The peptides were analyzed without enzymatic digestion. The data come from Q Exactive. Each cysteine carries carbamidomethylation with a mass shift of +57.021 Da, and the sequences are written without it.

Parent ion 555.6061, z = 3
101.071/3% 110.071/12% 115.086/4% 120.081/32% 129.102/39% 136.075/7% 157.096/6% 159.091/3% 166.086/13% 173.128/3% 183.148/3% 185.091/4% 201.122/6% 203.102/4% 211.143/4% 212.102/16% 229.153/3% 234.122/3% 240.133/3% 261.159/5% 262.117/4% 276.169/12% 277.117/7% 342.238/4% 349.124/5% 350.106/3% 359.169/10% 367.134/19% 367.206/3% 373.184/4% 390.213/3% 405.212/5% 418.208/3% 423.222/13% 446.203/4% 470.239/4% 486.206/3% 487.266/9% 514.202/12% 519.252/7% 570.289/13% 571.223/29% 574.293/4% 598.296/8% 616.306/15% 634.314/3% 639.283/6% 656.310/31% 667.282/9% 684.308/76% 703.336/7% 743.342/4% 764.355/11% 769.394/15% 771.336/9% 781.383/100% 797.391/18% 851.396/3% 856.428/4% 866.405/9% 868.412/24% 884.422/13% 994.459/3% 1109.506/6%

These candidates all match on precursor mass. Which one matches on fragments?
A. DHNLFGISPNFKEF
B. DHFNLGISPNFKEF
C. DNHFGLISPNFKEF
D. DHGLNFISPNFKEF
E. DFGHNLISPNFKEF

The peptide is DNHFGLISPNFKEF (C). Matched b and y fragment ions: 9 for A, 9 for B, 11 for C, 9 for D and 9 for E.

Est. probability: 0.99
Fragment annotation:
  781.383 y6
  684.308 b6
  120.081 imm(F)
  656.310 a6
  571.223 b5
  868.412 y7
  367.134 b3
  797.391 b7
  212.102 internal PN
  769.394 a7
  616.306 internal PNFKE
  166.086 y1
  423.222 y3
  884.422 b8
  570.289 y4
  514.202 b4
  110.071 imm(H)
  276.169 internal FK
  764.355 y6-NH3
  359.169 internal PNF
  667.282 b6-NH3
  866.405 b8-H2O
  487.266 internal PNFK
  519.252 internal NFKE
  277.117 y2-H2O
  201.122 internal IS
  157.096 internal SP-CO
  405.212 y3-H2O
  349.124 b3-H2O
  856.428 a8
  185.091 internal SP
  262.117 internal NF
  446.203 internal SPNF
  234.122 internal NF-CO
  486.206 a4
  390.213 internal NFK
  851.396 y7-NH3
  173.128 internal IS-CO
  350.106 b3-NH3